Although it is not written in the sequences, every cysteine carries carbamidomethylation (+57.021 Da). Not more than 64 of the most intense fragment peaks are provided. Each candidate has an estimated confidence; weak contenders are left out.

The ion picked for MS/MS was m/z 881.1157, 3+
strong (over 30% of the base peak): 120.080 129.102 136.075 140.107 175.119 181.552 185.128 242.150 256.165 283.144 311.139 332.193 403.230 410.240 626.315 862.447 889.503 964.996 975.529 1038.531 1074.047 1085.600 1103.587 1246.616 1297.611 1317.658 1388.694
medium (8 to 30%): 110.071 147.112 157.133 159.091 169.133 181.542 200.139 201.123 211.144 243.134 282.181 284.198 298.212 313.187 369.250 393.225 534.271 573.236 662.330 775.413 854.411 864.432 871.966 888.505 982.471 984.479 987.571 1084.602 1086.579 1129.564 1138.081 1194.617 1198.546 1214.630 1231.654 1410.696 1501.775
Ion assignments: {"y1": 147.11, "y3": 332.19, "y4": 403.23, "y5": 534.27, "y6": 662.33, "y7": 775.41, "y8": 862.45, "y9": 975.53, "y10": 1103.59, "y11": 1231.65, "b2": 311.14, "b4": 573.24, "b6": 854.41, "b7": 982.47, "b9": 1198.55, "b10": 1297.61, "b11": 1410.70, "y1-H2O": 129.10, "y2-H2O": 200.14, "y2-NH3": 201.12, "y11-NH3": 1214.63, "a2": 283.14, "PK(+56.03)Q internal": 410.24, "PK(+56.03)QTD internal": 626.32, "immonium F": 120.08, "immonium Y": 136.08}
Peptide call: FYFDPK(+56.03)QTDVLQQLSIQMANAK
Reliability: very likely
Precursor error: -0.2 ppm
Bonds covered: 16 of 21
Source protein: Cytoplasmic dynein 1 heavy chain 1 (DYNC1H1, Q14204)
Protein positions: 1844-1865
Protein's organism: Homo sapiens
Precursor neutral mass: 2640.325 Da

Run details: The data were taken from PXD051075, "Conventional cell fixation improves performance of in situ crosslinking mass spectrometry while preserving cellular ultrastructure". Organisms in this study: Escherichia coli and Homo sapiens. Sample conditions: strain: A549; material: cells; treatment: 4% formaldehyde fixation; dose: 1 mM labeling reagent; time: 30 min labeling; medium: Ham's F-12K with 10% FBS. Proteolysis was carried out with trypsin. MS2 spectra: HCD, acquired on Orbitrap Eclipse.